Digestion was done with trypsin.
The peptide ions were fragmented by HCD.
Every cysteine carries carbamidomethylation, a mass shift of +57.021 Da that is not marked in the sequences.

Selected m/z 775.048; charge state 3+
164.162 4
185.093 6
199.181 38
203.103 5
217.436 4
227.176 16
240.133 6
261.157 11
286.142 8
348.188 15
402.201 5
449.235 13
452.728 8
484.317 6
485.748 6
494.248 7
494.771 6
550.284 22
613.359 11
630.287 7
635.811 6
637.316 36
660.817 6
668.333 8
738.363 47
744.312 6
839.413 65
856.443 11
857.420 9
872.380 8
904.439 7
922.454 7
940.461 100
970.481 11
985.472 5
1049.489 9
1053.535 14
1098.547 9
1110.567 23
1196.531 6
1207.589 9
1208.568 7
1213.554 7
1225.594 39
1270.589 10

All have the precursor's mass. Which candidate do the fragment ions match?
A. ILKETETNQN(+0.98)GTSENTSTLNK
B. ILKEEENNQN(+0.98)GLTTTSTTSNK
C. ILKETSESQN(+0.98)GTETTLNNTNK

Answer B: ILKEEENNQN(+0.98)GLTTTSTTSNK. Matched b and y ions by option: 3 for A, 19 for B and 3 for C.

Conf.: near certain
Interpreted peaks: internal TT-H2O (185.093), a2 (199.181), internal TT (203.103), b2 (227.176), y2 (261.157), internal N(+0.98)GL (286.142), y3 (348.188), y4 (449.235), b4 (484.317), b8 2+ (485.748), y5 (550.284), b5 (613.359), y6 (637.316), y13-H2O 2+ (668.333), y7 (738.363), y8 (839.413), b7 (856.443), y9-H2O (922.454), y9 (940.461), b8 (970.481), y10 (1053.535), b9 (1098.547), y11 (1110.567), b10-NH3 (1196.531), y12-H2O (1207.589), y12-NH3 (1208.568), y12 (1225.594), b11 (1270.589)